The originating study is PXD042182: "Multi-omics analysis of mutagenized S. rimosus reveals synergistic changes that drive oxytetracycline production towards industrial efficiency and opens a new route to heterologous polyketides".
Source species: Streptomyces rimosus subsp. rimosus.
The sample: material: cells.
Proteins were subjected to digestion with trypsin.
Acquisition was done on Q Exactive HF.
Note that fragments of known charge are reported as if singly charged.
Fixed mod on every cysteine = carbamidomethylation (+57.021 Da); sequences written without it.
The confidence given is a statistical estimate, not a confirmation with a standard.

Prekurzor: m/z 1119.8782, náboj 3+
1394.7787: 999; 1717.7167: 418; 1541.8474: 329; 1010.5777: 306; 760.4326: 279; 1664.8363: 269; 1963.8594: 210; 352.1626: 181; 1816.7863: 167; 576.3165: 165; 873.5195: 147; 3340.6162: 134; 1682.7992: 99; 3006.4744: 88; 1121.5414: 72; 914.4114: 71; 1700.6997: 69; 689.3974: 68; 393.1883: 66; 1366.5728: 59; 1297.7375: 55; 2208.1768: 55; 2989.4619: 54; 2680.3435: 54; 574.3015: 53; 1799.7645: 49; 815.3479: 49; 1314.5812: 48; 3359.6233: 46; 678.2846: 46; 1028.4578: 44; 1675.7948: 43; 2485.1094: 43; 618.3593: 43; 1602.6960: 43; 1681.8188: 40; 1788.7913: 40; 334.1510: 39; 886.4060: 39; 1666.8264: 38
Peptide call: DVHPNDHVNASQSSNDVFPSSIHIAATAAVTR (confidence 99%)
Modified residues: none
Monoisotopic mass: 3356.6134 Da
Precursor mass error: -0.2 ppm
Cleavages seen: 16 of 31
Protein match: Fumarate hydratase class II (fumC, A0ABY3YZL9)
Species: Streptomyces rimosus
Neutral mass: 3356.613 Da
Order not fixed by the main ion series: D1-H3, P4-D6, A10-Q12, S13-N15, S20-I22, T27-R32
Peak labels: y6 (618.3593), y7 (689.3974), y8 (760.4326), y9 (873.5195), y10 (1010.5777), y13 (1297.7375), y14 (1394.7787), y15 (1541.8474), y26 (2680.3435), y29 (3006.4744), b3 (352.1626), b6 (678.2846), b7 (815.3479), b8 (914.4114), b9 (1028.4578), b12 (1314.5812), b15 (1602.6960), b16 (1717.7167), b17 (1816.7863), b18 (1963.8594), b23 (2485.1094), y29-NH3 (2989.4619), b3-H2O (334.1510), b16-NH3 (1700.6997), b17-NH3 (1799.7645), a17 (1788.7913)